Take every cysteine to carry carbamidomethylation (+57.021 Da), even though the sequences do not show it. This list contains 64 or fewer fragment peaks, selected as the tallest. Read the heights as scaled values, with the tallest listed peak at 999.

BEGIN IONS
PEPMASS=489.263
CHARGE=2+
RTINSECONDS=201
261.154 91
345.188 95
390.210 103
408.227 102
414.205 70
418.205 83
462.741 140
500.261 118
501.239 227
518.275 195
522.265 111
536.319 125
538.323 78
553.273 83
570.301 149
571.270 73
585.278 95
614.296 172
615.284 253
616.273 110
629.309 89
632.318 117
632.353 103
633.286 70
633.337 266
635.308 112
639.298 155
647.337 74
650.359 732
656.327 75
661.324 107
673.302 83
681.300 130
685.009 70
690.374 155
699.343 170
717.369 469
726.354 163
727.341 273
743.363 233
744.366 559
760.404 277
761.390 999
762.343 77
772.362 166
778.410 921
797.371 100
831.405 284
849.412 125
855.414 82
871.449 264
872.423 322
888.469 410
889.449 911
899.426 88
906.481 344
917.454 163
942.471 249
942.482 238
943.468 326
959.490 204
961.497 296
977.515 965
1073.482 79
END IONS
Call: AQQNKFNK
Probability correct: 99%
Competing matches: none close
Chemical formula: C42H68N14O13; Theoretical neutral mass: 976.5090 Da; Explained intensity: 46%; Backbone bonds with an ion: 7 of 7; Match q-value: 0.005; Protein: Immunoglobulin G-binding protein A (spa, P38507); Residues: 95-102; Organism: Staphylococcus aureus; Precursor neutral mass: 976.511 Da; Cleavage: one end was not made by the enzyme
Interpreted peaks: {"261.154": "y2", "408.227": "y3", "536.319": "y4", "650.359": "y5", "778.410": "y6", "906.481": "y7", "570.301": "b5", "717.369": "b6", "831.405": "b7", "633.337": "y5-17", "761.390": "y6-17", "889.449": "y7-17", "553.273": "b5-17", "977.515": "p", "518.275": "int QNKF"}

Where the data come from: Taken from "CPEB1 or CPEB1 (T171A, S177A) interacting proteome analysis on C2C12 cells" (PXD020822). The biological source of the sample is Mus musculus. Sample details: strain: C2C12; material: myoblast cells; treatment: mVenus antibody immunoprecipitation; time: 48 hours after transfection; medium: DMEM with 10% fetal bovine serum. Enzymatic digestion was performed using trypsin. Data acquired on timsTOF Pro.